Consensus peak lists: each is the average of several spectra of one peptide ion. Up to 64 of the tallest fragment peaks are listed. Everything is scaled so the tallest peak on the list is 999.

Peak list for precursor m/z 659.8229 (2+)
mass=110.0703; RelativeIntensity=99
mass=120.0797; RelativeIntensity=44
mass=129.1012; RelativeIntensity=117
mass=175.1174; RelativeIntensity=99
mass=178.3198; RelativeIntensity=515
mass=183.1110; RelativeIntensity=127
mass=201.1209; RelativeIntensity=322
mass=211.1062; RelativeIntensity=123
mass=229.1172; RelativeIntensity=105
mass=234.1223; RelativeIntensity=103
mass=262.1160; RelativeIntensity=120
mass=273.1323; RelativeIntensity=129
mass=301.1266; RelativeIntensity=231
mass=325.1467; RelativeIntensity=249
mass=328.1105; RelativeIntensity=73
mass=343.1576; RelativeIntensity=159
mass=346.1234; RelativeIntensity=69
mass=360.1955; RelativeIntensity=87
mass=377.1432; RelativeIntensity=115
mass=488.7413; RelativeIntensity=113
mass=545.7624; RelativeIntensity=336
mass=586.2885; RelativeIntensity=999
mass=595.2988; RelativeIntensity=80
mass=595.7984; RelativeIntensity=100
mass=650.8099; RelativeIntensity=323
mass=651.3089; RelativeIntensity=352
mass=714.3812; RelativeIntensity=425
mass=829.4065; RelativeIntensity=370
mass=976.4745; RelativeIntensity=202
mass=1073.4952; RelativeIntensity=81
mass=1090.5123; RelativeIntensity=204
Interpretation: EVNFDKPENAR
Probability: 0.99
Modified residues: none; Source protein: Transcription termination factor Rho (rho, P0AG30); Location: 118-128
Peak annotations: 586.2885 = y5; 714.3812 = y6; 829.4065 = y7; 651.3089 = parent-NH3²⁺; 545.7624 = y9²⁺; 650.8099 = parent-H2O²⁺; 201.1209 = a2; 325.1467 = b3-H2O; 1090.5123 = y9; 976.4745 = y8; 343.1576 = b3; 211.1062 = b2-H2O; 262.1160 = NF internal; 377.1432 = NFD internal; 488.7413 = y8²⁺; 229.1172 = b2; 234.1223 = NF-CO internal; 595.7984 = y10²⁺ iso1; 175.1174 = y1; 360.1955 = y3; 595.2988 = y10²⁺; 120.0797 = imm(F)

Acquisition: The biological material was derived from Escherichia coli. How were the ions fragmented? By HCD.